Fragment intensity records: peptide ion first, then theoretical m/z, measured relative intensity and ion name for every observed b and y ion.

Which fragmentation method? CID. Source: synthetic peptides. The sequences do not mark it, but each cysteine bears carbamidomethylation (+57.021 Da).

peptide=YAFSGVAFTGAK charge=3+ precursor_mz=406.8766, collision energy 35
147.113 ... 85 = y1
235.108 ... 234 = b2
262.147 ... 106 = y5^2
275.171 ... 64 = y3
297.666 ... 298 = y6^2
347.200 ... 85 = y7^2
376.219 ... 170 = y4
382.176 ... 43 = b3
469.208 ... 85 = b4
492.761 ... 149 = y10^2
523.287 ... 404 = y5
526.230 ... 957 = b5
528.280 ... 64 = y11^2
594.325 ... 361 = y6
625.298 ... 999 = b6
696.335 ... 85 = b7

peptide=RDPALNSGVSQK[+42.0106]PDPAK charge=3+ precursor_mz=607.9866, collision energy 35
272.135 ... 10 = b2
315.203 ... 160 = y3
334.180 ... 10 = b6^2
349.198 ... 70 = y6^2
369.188 ... 20 = b3
377.696 ... 20 = b7^2
406.206 ... 60 = b8^2
413.227 ... 50 = y7^2
430.230 ... 40 = y4
440.225 ... 30 = b4
455.741 ... 380 = b9^2
456.743 ... 460 = y8^2
499.257 ... 210 = b10^2
506.277 ... 70 = y9^2
527.282 ... 999 = y5
534.788 ... 50 = y10^2
553.309 ... 70 = b5
563.286 ... 180 = b11^2
578.304 ... 70 = y11^2
635.325 ... 40 = y12^2
648.339 ... 959 = b12^2
667.352 ... 70 = b6
697.388 ... 360 = y6
754.384 ... 370 = b7
775.912 ... 20 = y15^2
802.905 ... 10 = b15^2
811.406 ... 210 = b8
825.446 ... 190 = y7
838.424 ... 300 = b16^2
910.474 ... 260 = b9
912.479 ... 509 = y8
997.506 ... 40 = b10
1011.547 ... 30 = y9
1068.568 ... 30 = y10
1125.565 ... 30 = b11
1155.600 ... 10 = y11

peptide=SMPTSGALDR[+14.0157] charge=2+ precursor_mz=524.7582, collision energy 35
219.080 ... 30 = b2
415.722 ... 999 = y8^2
417.180 ... 20 = b4
504.212 ... 10 = b5
545.304 ... 20 = y5
632.336 ... 10 = y6
830.437 ... 160 = y8

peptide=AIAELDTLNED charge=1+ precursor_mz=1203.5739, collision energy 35
385.208 ... 20 = b4
498.292 ... 30 = b5
591.262 ... 50 = y5
613.319 ... 90 = b6
706.289 ... 60 = y6
714.367 ... 290 = b7
819.373 ... 50 = y7
827.451 ... 519 = b8
941.494 ... 200 = b9
948.416 ... 80 = y8
1019.453 ... 140 = y9
1070.536 ... 999 = b10

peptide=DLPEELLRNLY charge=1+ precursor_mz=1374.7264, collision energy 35
697.340 ... 10 = b6
791.477 ... 60 = y6
920.520 ... 100 = y7
966.525 ... 30 = b8
1049.563 ... 10 = y8
1080.568 ... 30 = b9
1146.615 ... 70 = y9
1193.652 ... 40 = b10
1259.699 ... 999 = y10

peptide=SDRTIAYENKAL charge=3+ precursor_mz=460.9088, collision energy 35
132.102 ... 10 = y1
203.139 ... 30 = y2
287.153 ... 70 = b5^2
322.672 ... 190 = b6^2
331.234 ... 20 = y3
359.167 ... 20 = b3
369.195 ... 549 = y6^2
404.714 ... 470 = y7^2
445.277 ... 280 = y4
468.725 ... 60 = b8^2
511.779 ... 10 = y9^2
525.746 ... 30 = b9^2
573.299 ... 190 = b5
574.320 ... 360 = y5
589.794 ... 280 = b10^2
625.312 ... 999 = b11^2
644.336 ... 320 = b6
737.383 ... 220 = y6
807.400 ... 40 = b7
808.420 ... 80 = y7